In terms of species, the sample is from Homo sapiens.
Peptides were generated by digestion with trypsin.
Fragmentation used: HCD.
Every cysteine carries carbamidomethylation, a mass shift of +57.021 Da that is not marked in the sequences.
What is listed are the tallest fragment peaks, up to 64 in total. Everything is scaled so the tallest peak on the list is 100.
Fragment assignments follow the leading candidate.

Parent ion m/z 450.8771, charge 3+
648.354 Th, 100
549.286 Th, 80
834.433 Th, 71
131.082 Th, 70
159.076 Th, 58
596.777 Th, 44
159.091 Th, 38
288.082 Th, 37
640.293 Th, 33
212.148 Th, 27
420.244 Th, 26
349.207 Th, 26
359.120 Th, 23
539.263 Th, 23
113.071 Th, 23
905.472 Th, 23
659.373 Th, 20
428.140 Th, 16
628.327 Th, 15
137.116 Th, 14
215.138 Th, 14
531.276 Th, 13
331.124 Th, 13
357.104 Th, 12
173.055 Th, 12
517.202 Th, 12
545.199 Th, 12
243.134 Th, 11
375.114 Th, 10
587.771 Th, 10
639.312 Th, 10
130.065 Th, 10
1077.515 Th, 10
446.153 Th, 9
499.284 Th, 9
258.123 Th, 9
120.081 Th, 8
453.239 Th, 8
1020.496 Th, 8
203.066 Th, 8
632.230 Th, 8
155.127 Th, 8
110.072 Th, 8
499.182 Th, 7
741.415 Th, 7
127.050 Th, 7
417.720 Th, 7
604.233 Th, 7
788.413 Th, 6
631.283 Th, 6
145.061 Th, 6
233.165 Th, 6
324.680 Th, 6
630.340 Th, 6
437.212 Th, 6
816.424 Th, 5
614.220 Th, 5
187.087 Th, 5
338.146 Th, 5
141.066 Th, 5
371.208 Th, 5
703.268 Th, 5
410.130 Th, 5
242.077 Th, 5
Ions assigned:
1020.496	y8+
1077.515	y9+
539.263	y9++
596.777	y10++
640.293	y11++
159.076	b2+
331.124	b4+
517.202	b5+
587.771	y10-H2O++
631.283	y11-H2O++
141.066	b2-H2O+
131.082	a2+
159.091	immonium W
Possible identities:
- ASN(+0.98)GWMALDWAK 85%
Modifications: deamidation on N3
Theoretical neutral mass: 1349.6074 Da
Bonds covered: 5 of 11
Protein match: 3'-5' RNA helicase YTHDC2 (YTHDC2, Q9H6S0)
Protein positions: 537-548
Measured neutral mass: 1349.609 Da